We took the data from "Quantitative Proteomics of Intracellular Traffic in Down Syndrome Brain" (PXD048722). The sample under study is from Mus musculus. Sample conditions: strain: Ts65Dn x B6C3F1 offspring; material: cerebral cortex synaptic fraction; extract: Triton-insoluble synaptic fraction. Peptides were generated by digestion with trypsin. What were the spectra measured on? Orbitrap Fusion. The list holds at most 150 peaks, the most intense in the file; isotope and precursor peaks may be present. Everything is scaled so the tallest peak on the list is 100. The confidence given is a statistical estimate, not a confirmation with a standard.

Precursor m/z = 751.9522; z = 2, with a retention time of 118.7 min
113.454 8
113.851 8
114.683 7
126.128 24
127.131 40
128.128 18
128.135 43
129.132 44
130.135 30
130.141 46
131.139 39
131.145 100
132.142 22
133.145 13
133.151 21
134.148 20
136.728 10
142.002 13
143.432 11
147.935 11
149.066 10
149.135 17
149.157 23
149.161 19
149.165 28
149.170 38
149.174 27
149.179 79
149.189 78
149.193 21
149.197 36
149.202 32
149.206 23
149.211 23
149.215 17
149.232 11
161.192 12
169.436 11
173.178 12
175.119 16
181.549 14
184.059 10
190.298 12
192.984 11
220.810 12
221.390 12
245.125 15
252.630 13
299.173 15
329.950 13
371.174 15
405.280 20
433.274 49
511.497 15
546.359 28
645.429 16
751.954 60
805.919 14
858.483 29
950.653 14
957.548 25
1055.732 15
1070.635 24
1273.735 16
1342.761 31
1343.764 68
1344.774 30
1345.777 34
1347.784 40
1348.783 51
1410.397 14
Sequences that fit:
1. (tmtpro)-QLVAGAVAGAVSR (confidence 0.90)
Modifications: a TMTpro tag on the N-terminus
Elemental formula: C59[13C]7H116N18[15N]2O19
Mass error: -0.2 ppm
Share of listed intensity explained: 41%
Protein: Mitochondrial adenyl nucleotide antiporter SLC25A23 (Slc25a23, Q6GQS1)
Protein positions: 187-199
Observed mass: 1501.890 Da
Fragment matches: tag reporter 126.128, tag reporter 127.131, tag reporter 128.128, tag reporter 128.135, tag reporter 129.132, tag reporter 130.135, tag reporter 130.141, tag reporter 131.139, tag reporter 131.145, tag reporter 132.142, tag reporter 133.145, tag reporter 133.151, tag reporter 134.148, y1 175.119, y2-NH3 245.125, a1 405.280, b1 433.274, b2 546.359, b3 645.429, precursor++ 751.954, y10 858.483, y11 957.548, y12 1070.635